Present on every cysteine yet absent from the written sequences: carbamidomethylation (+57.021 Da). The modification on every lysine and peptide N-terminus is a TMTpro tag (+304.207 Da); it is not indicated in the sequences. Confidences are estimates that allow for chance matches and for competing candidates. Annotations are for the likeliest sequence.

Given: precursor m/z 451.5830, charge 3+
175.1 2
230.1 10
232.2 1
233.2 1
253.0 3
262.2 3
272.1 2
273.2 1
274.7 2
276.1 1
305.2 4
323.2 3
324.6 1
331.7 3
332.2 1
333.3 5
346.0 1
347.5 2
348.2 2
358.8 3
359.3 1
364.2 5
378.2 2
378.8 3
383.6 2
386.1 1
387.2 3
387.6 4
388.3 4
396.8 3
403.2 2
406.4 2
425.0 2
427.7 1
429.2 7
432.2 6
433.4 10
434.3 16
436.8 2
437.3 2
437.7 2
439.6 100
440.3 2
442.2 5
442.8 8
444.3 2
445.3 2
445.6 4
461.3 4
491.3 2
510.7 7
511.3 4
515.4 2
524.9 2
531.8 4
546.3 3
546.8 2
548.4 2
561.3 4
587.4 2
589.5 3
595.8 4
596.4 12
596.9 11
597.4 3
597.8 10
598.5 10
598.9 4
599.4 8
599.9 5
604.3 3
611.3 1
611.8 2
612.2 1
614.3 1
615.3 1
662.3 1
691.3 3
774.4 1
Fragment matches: 262.2 y2 +SR | 333.3 y3 +A | 432.2 y4 +V | 561.3 y5 +E | 331.7 y6^2 +T | 604.3 b3 +GEL | 691.3 b4 +S
First choice: GELSTEVASR
Confidence in the match: probable
Calculated mass: 1351.7268 Da
Explained intensity: 7%
Measured neutral mass: 1351.727 Da

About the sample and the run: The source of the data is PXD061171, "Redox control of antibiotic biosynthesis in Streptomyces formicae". The sample was obtained from Streptomyces formicae. Sample conditions: material: whole-cell biomass; medium: SFM agar; time: 5 days growth. Proteins were cut into peptides with trypsin. Fragmentation was carried out by CID, with Orbitrap Eclipse as the instrument. Expect fragment mass errors of up to 0.5 m/z.